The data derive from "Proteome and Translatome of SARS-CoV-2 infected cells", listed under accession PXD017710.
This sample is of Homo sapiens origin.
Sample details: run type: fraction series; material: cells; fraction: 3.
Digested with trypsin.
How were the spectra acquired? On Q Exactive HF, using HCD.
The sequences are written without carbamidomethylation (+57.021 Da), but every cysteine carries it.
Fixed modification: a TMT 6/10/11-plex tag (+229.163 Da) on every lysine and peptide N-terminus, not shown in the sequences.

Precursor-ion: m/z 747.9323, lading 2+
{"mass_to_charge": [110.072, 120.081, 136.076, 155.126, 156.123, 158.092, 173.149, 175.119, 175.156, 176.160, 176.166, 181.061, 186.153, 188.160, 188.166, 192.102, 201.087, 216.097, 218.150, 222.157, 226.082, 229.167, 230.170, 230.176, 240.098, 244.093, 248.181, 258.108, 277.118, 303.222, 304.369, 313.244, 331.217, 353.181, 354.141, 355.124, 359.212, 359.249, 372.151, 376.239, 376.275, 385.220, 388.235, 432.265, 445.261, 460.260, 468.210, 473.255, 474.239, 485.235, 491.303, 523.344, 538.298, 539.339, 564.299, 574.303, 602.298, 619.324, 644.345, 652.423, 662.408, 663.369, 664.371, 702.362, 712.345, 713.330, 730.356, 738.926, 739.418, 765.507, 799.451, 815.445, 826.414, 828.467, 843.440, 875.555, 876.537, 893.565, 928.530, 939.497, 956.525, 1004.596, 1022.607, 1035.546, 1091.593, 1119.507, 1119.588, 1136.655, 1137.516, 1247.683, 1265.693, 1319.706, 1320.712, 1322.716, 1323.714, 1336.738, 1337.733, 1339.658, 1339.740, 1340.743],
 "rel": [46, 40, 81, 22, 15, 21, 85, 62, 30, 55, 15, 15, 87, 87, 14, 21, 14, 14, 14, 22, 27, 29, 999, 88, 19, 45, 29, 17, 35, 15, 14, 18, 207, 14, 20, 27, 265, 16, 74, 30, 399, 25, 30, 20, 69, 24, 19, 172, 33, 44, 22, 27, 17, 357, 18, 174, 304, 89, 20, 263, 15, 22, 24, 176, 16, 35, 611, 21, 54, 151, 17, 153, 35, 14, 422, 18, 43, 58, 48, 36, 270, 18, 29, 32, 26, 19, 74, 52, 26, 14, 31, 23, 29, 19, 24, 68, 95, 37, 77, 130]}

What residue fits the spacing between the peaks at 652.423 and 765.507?
The step is 113.084; leucine or isoleucine (L/I) has residue mass 113.084 and matches it.

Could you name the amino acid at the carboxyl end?
Lysine [K].

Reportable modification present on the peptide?
Nope.

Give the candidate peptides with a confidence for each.
1. ENEQLLYK (99%)

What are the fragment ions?
230.170,tag ion
730.356,b4
843.440,b5
376.275,y1
539.339,y2
602.298,b3
956.525,b6
359.212,b1
652.423,y3
331.217,a1
702.362,a4
574.303,a3
473.255,b2
815.445,a5
765.507,y4
136.076,immonium Y
372.151,int(NEQ)
1119.588,b7
445.261,a2
893.565,y5
739.418,prec-NH3++
1136.655,y7
928.530,a6
244.093,int(NE)
485.235,int(NEQL)
876.537,y5-NH3
939.497,b6-NH3
713.330,b4-NH3
826.414,b5-NH3
1022.607,y6
226.082,int(NE-H2O)
1091.593,a7
738.926,prec-H2O++
354.141,int(NEQ-H2O)
240.098,int(EQ-H2O)
1004.596,y6-H2O
258.108,int(EQ)
359.249,y1-NH3
712.345,b4-H2O
216.097,int(NE-CO)

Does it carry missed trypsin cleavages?
The peptide contains none.

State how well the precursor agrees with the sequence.
Theoretical m/z 747.9320; mass error +0.3 ppm.

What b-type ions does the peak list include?
b1, b2, b3, b4, b5, b6 and b7.